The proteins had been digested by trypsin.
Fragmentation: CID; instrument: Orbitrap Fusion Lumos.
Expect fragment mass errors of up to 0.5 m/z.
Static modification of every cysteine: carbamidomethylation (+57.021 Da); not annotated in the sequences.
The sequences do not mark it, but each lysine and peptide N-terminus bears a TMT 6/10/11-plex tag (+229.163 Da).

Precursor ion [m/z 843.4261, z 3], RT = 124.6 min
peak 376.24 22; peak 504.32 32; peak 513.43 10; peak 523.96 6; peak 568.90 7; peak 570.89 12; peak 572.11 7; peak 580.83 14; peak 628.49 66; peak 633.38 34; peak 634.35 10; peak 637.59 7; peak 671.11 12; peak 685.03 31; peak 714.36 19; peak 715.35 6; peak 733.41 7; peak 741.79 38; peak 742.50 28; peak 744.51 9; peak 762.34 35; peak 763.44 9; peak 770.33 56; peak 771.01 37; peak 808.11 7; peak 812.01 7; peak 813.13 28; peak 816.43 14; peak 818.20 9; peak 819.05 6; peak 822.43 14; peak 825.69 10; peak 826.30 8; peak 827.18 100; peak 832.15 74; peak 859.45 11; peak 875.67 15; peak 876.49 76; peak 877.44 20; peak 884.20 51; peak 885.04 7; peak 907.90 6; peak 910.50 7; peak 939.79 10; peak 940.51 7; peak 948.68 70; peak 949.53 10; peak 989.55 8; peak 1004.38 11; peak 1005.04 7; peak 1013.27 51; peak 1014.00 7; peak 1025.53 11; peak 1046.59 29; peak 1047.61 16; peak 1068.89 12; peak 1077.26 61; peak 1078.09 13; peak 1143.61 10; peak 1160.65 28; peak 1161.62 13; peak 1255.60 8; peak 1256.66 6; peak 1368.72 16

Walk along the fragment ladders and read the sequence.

The precursor is at m/z 843.4261, its charge is 3+, and its neutral mass is 2527.256 Da.

From a start of water plus a proton (19.018), the y ions read from the C-terminal end:
y1 376.24: +357.22 = K(+229.16)
y2 504.32: +128.08 = Q
y3 633.38: +129.06 = E
y4 762.34: +128.96 = E
y5 876.49: +114.15 = N
y6 989.55: +113.06 = L/I
y7 1046.59: +57.04 = G
y8 1160.65: +114.06 = N
Between the last y ion and the whole peptide (MH+): 1367.61 = unidentified residues

b ions: N-terminus first, starting mass one proton (1.007):
b? 714.36: +713.35 = unidentified residues
b? 910.50: +196.14 = a gap, perhaps P + V
b? 1025.53: +115.03 = D
b? 1255.60: +230.07 = a gap, perhaps D + D, or E + T, or M + V
b? 1368.72: +113.12 = L/I

Combined: <713.35><196.14>D<230.07>LNGLNEEQK. These steps give only the mass of each gap. L stands for leucine or isoleucine, which have the same mass.

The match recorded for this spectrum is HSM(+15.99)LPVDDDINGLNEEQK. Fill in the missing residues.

Gap 713.35 -> (+229.16)-HSM(+15.99)L (713.373)
Gap 196.14 -> PV (196.121)
Gap 230.07 -> DD (230.054)
The whole peptide comes to 2527.263 Da, against 2527.256 measured.

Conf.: 99%
Assignments: 827.18 (b13^2+) | 876.49 (y5) | 948.68 (b15^2+) | 628.49 (b9^2+) | 1077.26 (b17^2+) | 770.33 (b12^2+) | 884.20 (b14^2+) | 1013.27 (b16^2+) | 741.79 (b11^2+) | 762.34 (y4) | 633.38 (y3) | 504.32 (y2) | 685.03 (b10^2+) | 1046.59 (y7) | 1160.65 (y8) | 376.24 (y1) | 877.44 (y5 13C) | 714.36 (b4) | 1047.61 (y7 13C) | 1368.72 (b10) | 580.83 (y8^2+) | 1161.62 (y8 13C) | 570.89 (b8^2+) | 1025.53 (b7) | 859.45 (y13^2+ or y5-17) | 513.43 (b7^2+) | 1143.61 (y8-17) | 634.35 (y3 13C) | 763.44 (y4 13C) | 989.55 (y6) | 1255.60 (b9) | 637.59 (y9^2+) | 910.50 (b6) | 907.90 (y14^2+) | 715.35 (b4 13C) | 523.96 (y7^2+)